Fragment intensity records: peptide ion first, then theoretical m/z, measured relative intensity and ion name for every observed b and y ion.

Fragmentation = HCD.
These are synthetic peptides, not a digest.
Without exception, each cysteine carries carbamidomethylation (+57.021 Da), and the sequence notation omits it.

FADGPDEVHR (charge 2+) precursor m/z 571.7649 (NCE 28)
924.417 (1.000) [y(8)], 809.390 (0.688) [y(7)], 462.712 (0.634) [y(8)++],
405.199 (0.612) [y(7)++], 219.113 (0.497) [b(2)], 752.369 (0.469) [y(6)],
498.231 (0.351) [y(9)++], 334.140 (0.245) [b(3)], 376.688 (0.243) [y(6)++],
175.119 (0.211) [y(1)], 995.454 (0.192) [y(9)], 540.289 (0.187) [y(4)],
312.178 (0.184) [y(2)], 411.246 (0.152) [y(3)], 655.316 (0.093) [y(5)],
391.161 (0.078) [b(4)], 968.411 (0.048) [b(9)], 732.284 (0.024) [b(7)],
831.352 (0.019) [b(8)], 603.241 (0.018) [b(6)], 328.162 (0.006) [y(5)++],
488.214 (0.005) [b(5)]

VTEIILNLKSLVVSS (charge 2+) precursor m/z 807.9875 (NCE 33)
443.250 (1.000) [b(4)], 330.166 (0.986) [b(3)], 193.082 (0.970) [y(2)],
556.334 (0.669) [b(5)], 556.340 (0.669) [b(10)++], 201.123 (0.468) [b(2)],
669.418 (0.336) [b(6)], 1111.672 (0.318) [b(10)], 896.545 (0.288) [b(8)],
1224.756 (0.252) [b(11)], 1323.825 (0.232) [b(12)], 783.461 (0.206) [b(7)],
719.430 (0.197) [y(7)], 1059.641 (0.167) [y(10)], 292.150 (0.166) [y(3)],
946.557 (0.147) [y(9)], 106.050 (0.119) [y(1)], 1172.725 (0.102) [y(11)],
832.514 (0.095) [y(8)], 1024.640 (0.081) [b(9)], 1285.809 (0.033) [y(12)],
391.219 (0.022) [y(4)], 1422.893 (0.022) [b(13)], 612.882 (0.019) [b(11)++],
1414.852 (0.015) [y(13)]

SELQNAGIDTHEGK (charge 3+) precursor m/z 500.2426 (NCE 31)
217.082 (1.000) [b(2)], 686.310 (0.633) [y(6)], 856.416 (0.612) [y(8)],
1041.496 (0.453) [y(10)], 571.283 (0.264) [y(5)], 927.453 (0.250) [y(9)],
641.823 (0.222) [y(12)++], 428.712 (0.191) [y(8)++], 521.252 (0.182) [y(10)++],
204.134 (0.175) [y(2)], 464.230 (0.160) [y(9)++], 470.236 (0.154) [y(4)],
799.394 (0.143) [y(7)], 333.177 (0.127) [y(3)], 585.281 (0.111) [y(11)++],
572.267 (0.108) [b(5)], 286.145 (0.096) [y(5)++], 330.166 (0.075) [b(3)],
343.659 (0.070) [y(6)++], 400.201 (0.061) [y(7)++], 458.225 (0.035) [b(4)],
147.113 (0.019) [y(1)], 700.326 (0.015) [b(7)], 235.622 (0.014) [y(4)++]

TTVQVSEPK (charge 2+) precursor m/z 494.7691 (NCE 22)
786.436 (1.000) [y(7)], 687.367 (0.829) [y(6)], 203.103 (0.766) [b(2)],
393.721 (0.657) [y(7)++], 559.309 (0.439) [y(5)], 244.166 (0.395) [y(2)],
460.240 (0.394) [y(4)], 430.230 (0.147) [b(4)], 444.245 (0.118) [y(8)++],
529.298 (0.109) [b(5)], 373.208 (0.102) [y(3)], 302.171 (0.076) [b(3)],
887.483 (0.064) [y(8)], 745.373 (0.054) [b(7)], 616.330 (0.044) [b(6)],
344.187 (0.043) [y(6)++], 147.113 (0.018) [y(1)], 842.425 (0.004) [b(8)]

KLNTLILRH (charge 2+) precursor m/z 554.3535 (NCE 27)
156.077 (1.000) [y(1)], 866.521 (0.705) [y(7)], 979.605 (0.383) [y(8)],
538.346 (0.207) [y(4)], 651.430 (0.183) [y(5)], 752.478 (0.169) [y(6)],
476.819 (0.148) [b(8)++], 425.262 (0.142) [y(3)], 490.306 (0.115) [y(8)++],
433.764 (0.115) [y(7)++], 242.186 (0.113) [b(2)], 570.361 (0.072) [b(5)],
312.178 (0.058) [y(2)], 683.445 (0.039) [b(6)], 356.229 (0.031) [b(3)]